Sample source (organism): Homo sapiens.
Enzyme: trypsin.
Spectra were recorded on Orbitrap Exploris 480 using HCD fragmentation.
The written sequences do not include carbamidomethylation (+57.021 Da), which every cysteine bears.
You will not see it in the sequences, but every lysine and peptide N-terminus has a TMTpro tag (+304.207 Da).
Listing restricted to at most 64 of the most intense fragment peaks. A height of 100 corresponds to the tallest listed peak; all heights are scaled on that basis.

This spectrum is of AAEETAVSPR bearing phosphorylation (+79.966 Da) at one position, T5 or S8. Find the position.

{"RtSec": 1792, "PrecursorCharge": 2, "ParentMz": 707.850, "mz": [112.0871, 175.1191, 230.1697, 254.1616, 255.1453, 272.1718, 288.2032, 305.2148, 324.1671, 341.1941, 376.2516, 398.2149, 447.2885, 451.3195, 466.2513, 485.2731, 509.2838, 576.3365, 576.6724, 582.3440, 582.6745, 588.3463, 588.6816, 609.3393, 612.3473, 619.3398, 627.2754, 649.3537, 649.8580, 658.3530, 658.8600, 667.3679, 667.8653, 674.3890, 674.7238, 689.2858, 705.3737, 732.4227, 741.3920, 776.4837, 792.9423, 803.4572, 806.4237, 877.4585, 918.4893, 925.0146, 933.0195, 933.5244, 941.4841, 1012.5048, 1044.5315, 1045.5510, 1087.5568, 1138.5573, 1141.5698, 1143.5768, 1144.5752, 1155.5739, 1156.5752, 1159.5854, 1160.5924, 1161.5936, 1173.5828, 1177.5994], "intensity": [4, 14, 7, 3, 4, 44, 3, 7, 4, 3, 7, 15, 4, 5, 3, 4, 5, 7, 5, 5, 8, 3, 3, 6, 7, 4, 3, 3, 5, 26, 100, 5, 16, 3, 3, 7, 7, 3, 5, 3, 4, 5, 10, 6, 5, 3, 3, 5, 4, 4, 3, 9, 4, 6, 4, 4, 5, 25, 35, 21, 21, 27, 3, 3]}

The site is S8, that is, AAEETAVS(ph)PR. ion(s): b5 at 806.4237 and b6 at 877.4585 | fits: S8 | does not fit: T5.

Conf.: very high, 99%
What each peak is:
112.0871 → imm(R-NH3)
175.1191 → y1
254.1616 → y2-H2O
255.1453 → y2-NH3
272.1718 → y2
305.2148 → whole tag
341.1941 → y3-H3PO4
376.2516 → b1
447.2885 → b2
576.3365 → b3
612.3473 → y6-H3PO4
658.8600 → precursor-H3PO4++
705.3737 → b4
741.3920 → y7-H3PO4
806.4237 → b5
877.4585 → b6
1045.5510 → b8-H3PO4